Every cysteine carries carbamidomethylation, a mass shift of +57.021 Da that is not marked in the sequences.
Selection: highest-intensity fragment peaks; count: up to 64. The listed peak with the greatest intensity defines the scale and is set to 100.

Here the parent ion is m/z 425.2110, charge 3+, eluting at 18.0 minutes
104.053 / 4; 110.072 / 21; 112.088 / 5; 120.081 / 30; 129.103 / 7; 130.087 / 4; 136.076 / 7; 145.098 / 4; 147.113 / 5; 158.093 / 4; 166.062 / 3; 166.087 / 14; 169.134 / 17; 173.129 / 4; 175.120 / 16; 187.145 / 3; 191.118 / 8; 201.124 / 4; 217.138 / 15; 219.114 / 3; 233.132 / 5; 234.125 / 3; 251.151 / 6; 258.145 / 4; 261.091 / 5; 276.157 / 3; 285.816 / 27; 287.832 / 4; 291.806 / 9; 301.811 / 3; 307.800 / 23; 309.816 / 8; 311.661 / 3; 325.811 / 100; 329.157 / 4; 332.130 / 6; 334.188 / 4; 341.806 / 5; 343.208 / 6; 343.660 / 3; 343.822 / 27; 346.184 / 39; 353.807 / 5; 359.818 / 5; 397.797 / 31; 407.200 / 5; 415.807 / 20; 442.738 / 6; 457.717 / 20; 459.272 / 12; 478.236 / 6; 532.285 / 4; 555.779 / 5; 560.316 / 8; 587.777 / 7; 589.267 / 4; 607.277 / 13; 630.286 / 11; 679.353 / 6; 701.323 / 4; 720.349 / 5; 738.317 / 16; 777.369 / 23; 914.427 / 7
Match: VM(+15.99)LHGCTIGNR (prob. 99%)
Modified residues: oxidation on M2
Theoretical neutral mass: 1272.6067 Da
Error: +3.5 ppm
Intensity explained: 26%
Cleavages seen: 8 of 10
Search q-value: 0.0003
Measured neutral mass: 1272.611 Da
Order not fixed by the main ion series: M2-L3, G9-N10
Ion assignments:
104.053 / 4 [M immonium]; 110.072 / 21 [H immonium]; 112.088 / 5 [R-NH3 immonium]; 120.081 / 30 [n/a]; 129.103 / 7 [n/a]; 130.087 / 4 [n/a]; 136.076 / 7 [n/a]; 145.098 / 4 [n/a]; 147.113 / 5 [n/a]; 158.093 / 4 [y1-NH3]; 166.062 / 3 [n/a]; 166.087 / 14 [n/a]; 169.134 / 17 [n/a]; 173.129 / 4 [n/a]; 175.120 / 16 [y1]; 187.145 / 3 [n/a]; 191.118 / 8 [n/a]; 201.124 / 4 [n/a]; 217.138 / 15 [n/a]; 219.114 / 3 [a2]; 233.132 / 5 [n/a]; 234.125 / 3 [n/a]; 251.151 / 6 [n/a]; 258.145 / 4 [n/a]; 261.091 / 5 [n/a]; 276.157 / 3 [n/a]; 285.816 / 27 [n/a]; 287.832 / 4 [n/a]; 291.806 / 9 [n/a]; 301.811 / 3 [n/a]; 307.800 / 23 [n/a]; 309.816 / 8 [n/a]; 311.661 / 3 [n/a]; 325.811 / 100 [n/a]; 329.157 / 4 [y3-NH3]; 332.130 / 6 [n/a]; 334.188 / 4 [n/a]; 341.806 / 5 [n/a]; 343.208 / 6 [n/a]; 343.660 / 3 [n/a]; 343.822 / 27 [n/a]; 346.184 / 39 [y3]; 353.807 / 5 [n/a]; 359.818 / 5 [n/a]; 397.797 / 31 [n/a]; 407.200 / 5 [n/a]; 415.807 / 20 [n/a]; 442.738 / 6 [n/a]; 457.717 / 20 [y8++]; 459.272 / 12 [y4]; 478.236 / 6 [n/a]; 532.285 / 4 [n/a]; 555.779 / 5 [y10-CH4SO++]; 560.316 / 8 [y5]; 587.777 / 7 [y10++]; 589.267 / 4 [n/a]; 607.277 / 13 [n/a]; 630.286 / 11 [n/a]; 679.353 / 6 [n/a]; 701.323 / 4 [n/a]; 720.349 / 5 [y6]; 738.317 / 16 [n/a]; 777.369 / 23 [y7]; 914.427 / 7 [y8]

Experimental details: Digested with trypsin. Fragmentation by HCD.